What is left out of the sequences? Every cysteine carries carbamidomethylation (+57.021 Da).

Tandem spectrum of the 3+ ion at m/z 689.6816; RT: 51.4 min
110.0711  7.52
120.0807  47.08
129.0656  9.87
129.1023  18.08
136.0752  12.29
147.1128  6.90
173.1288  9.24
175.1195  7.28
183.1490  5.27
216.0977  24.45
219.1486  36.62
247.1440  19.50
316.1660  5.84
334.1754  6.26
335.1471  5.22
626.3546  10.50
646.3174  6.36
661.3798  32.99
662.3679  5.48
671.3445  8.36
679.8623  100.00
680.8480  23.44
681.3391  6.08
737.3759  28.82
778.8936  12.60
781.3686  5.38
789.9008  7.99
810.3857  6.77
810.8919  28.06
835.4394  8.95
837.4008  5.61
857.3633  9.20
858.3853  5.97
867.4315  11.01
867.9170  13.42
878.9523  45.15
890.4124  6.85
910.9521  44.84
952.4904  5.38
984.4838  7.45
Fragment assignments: y1 +R at 175.1195, y12 2+ at 679.8623, y13 2+ +D at 737.3759, y14 2+ +M[Oxidation] at 810.8919, y15 2+ +L at 867.4315, y16 2+ +S at 910.9521, y17 2+ +F at 984.4838, b2 +VF at 247.1440, b3 +S at 334.1754, y12-NH3 2+ at 671.3445, y14-CH4SO 2+ at 778.8936, y15-CH4SO 2+ at 835.4394, y16-CH4SO 2+ at 878.9523, y17-CH4SO 2+ at 952.4904, b3-H2O at 316.1660, a2 at 219.1486, Imm-F at 120.0807
Possible peptides:
1. VFSLM[Oxidation]DPNSPERVAFVSR | 0.90
Mods: oxidation on M5 | Elemental formula: C91H143N25O28S | Theoretical neutral mass: 2066.0255 Da | Mass error: -1.2 ppm | Explained intensity: 63% | Bond coverage: 7 of 17 | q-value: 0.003 | Protein's organism: Mus musculus

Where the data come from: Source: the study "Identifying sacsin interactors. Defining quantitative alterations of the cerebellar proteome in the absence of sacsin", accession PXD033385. The study's record names Homo sapiens and Mus musculus. Sample conditions: strain: C57BL/6; material: cerebellum; genotype: Sacs knockout; extract: whole tissue lysate (8 M urea); method: Orbitrap Exploris 480. Proteolytic enzyme: trypsin. MS2 fragmentation method: HCD.